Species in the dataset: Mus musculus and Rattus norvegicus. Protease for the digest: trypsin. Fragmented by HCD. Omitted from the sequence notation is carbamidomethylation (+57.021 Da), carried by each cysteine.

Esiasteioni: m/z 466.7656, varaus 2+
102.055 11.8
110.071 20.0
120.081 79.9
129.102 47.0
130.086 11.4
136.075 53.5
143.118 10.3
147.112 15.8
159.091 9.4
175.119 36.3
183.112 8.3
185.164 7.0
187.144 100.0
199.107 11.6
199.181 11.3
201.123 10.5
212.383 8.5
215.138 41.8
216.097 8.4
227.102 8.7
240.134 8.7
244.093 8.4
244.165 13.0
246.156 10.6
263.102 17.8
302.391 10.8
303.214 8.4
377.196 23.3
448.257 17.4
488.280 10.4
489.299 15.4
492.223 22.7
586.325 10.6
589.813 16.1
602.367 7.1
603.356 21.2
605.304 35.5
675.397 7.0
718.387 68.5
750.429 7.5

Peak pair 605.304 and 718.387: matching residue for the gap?
A residue mass of 113.084, that of leucine or isoleucine (L/I), matches the observed gap of 113.083.

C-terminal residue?
Arginine [R].

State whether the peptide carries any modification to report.
No, nothing to report.

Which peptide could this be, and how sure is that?
TLLLDMAR - 99%

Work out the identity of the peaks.
y1 (175.12); a2 (187.14); b2 (215.14); y2 (246.16); y3 (377.20); y4 (492.22); y5 (605.30); y6 (718.39)

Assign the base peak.
m/z 187.144 is identified as a2, representing the first 2 residues (TL), charge 1+, minus CO.

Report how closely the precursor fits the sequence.
From the calculated m/z, 466.7653, an error of +0.6 ppm follows.

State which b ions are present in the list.
b2.

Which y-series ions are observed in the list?
y1, y2, y3, y4, y5 and y6.